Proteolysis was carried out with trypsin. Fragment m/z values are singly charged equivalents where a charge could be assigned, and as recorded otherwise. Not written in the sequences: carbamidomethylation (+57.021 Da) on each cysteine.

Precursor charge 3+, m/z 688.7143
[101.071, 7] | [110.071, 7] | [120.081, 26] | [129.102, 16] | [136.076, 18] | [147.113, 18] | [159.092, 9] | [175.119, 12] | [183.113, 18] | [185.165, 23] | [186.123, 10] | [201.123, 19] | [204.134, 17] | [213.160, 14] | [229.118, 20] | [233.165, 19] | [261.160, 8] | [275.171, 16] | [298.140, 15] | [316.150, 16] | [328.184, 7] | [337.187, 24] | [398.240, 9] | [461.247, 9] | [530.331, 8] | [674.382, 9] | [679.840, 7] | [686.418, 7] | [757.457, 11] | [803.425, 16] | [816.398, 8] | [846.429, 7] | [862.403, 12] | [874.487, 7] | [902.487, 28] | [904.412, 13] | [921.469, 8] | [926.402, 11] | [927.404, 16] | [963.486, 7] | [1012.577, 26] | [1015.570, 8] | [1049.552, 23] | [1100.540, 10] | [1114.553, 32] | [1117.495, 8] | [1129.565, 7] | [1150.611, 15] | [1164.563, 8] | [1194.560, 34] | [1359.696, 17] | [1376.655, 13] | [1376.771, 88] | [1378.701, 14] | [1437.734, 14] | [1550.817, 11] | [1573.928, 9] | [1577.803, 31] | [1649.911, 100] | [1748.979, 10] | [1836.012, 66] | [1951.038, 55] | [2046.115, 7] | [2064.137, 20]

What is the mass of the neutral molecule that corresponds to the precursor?
The neutral mass is 2063.121 Da, from (m/z − 1.00728) × 3.

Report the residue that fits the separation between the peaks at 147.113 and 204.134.
The gap amounts to 57.021; the matching residue is glycine (G) at residue mass 57.021.

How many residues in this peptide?
It contains 19 residues.

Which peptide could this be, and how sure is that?
LDSVPRPHLSFEAQLVAGK
Conf.: confident, 99%

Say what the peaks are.
Imm-Q 101.071
Imm-H 110.071
Imm-F 120.081
y1-H2O 129.102
y1 147.113
int LV-CO 185.165
y2-H2O 186.123
a2 201.123
y2 204.134
int LV 213.160
b2 229.118
y3 275.171
b3-H2O 298.140
b3 316.150
y7 686.418
a8 874.487
b8 902.487
b9 1015.570
y10 1049.552
b12 1378.701
b14 1577.803
y15 1649.911
y16 1748.979
y17 1836.012
y18 1951.038